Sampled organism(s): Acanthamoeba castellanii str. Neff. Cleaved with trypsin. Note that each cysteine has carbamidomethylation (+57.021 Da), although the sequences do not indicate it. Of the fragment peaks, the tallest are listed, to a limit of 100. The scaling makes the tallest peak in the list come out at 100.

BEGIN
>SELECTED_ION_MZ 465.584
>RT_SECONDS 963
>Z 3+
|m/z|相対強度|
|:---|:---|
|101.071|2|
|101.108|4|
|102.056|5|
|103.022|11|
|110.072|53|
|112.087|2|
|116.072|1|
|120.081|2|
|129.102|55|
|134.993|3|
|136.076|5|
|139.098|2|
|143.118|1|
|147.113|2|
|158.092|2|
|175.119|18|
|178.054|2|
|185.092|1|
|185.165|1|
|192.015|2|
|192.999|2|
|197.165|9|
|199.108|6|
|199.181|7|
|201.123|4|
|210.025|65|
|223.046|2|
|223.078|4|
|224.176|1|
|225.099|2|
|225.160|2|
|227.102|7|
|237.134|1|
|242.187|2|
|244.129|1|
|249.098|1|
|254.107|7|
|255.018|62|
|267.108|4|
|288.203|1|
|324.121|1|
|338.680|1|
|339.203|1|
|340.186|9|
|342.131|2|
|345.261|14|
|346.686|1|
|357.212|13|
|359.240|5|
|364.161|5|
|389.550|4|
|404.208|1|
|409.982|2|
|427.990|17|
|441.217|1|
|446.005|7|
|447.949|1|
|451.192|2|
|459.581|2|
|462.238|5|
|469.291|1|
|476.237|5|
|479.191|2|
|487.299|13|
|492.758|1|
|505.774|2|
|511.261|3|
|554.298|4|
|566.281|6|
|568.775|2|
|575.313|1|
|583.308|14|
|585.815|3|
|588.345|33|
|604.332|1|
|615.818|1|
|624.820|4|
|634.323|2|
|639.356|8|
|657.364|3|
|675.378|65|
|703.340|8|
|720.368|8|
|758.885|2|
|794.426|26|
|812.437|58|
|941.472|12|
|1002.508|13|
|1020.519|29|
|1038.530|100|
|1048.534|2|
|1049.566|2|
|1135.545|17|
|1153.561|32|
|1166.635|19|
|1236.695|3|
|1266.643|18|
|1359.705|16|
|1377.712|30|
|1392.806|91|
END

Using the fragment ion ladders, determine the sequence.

Taking the precursor at m/z 465.584 with its charge of 3+, we get a neutral mass of 1393.730 Da.

The y ions, taken from the C-terminus, build up from water plus a proton (19.018):
y1 175.119: +156.101 = R
y2 288.203: +113.084 = L/I
y3 359.240: +71.037 = A
y4 487.299: +128.059 = Q
y5 588.345: +101.046 = T
y6 675.378: +87.033 = S
y7 812.437: +137.059 = H
y8 941.472: +129.035 = E
y9 1038.530: +97.058 = P
y10 1153.561: +115.031 = D
y11 1266.643: +113.082 = L/I
Last y ion to MH+: 128.09 = K

In the b series, reading runs from the N-terminus and begins at a proton (1.007):
b2 242.187: +241.180 = a gap (could be K + L/I, in either order)
b3 357.212: +115.025 = D
b5 583.308: +226.096 = a gap (could be E + P, in either order)
b6 720.368: +137.060 = H

The matching peptide is KLDPEHSTQALR; 1393.731 Da is its calculated mass. The mass differences alone cannot distinguish L from I.

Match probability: 99%
Fragment annotation: 1038.530 y(9), 675.378 y(6), 812.437 y(7), 110.072 immonium H, 588.345 y(5), 1153.561 y(10), 1020.519 y(9)-H2O, 794.426 y(7)-H2O, 175.119 y(1), 1266.643 y(11), 1135.545 y(10)-H2O, 583.308 b(5), 357.212 b(3), 487.299 y(4), 941.472 y(8), 340.186 b(3)-NH3, 720.368 b(6), 703.340 b(6)-NH3, 227.102 internal-PE, 566.281 b(5)-NH3, 199.108 internal-PE-CO, 364.161 internal-PEH, 359.240 y(3), 102.056 immonium E, 462.238 y(8)-H2O++, 101.108 a(1), 624.820 y(11)-H2O++, 267.108 internal-EH, 657.364 y(6)-H2O, 511.261 y(9)-NH3++, 342.131 internal-DPE, 242.187 b(2), 225.099 internal-HS, 225.160 b(2)-NH3, 479.191 internal-DPEH, 459.581 parent-H2O+++, 568.775 y(10)-NH3++, 158.092 y(1)-NH3, 451.192 internal-PEHS, 101.071 immonium Q, 112.087 immonium R-NH3, 469.291 y(4)-H2O, 288.203 y(2), 249.098 internal-EH-H2O, 324.121 internal-DPE-H2O, 224.176 b(2)-H2O, 339.203 b(3)-H2O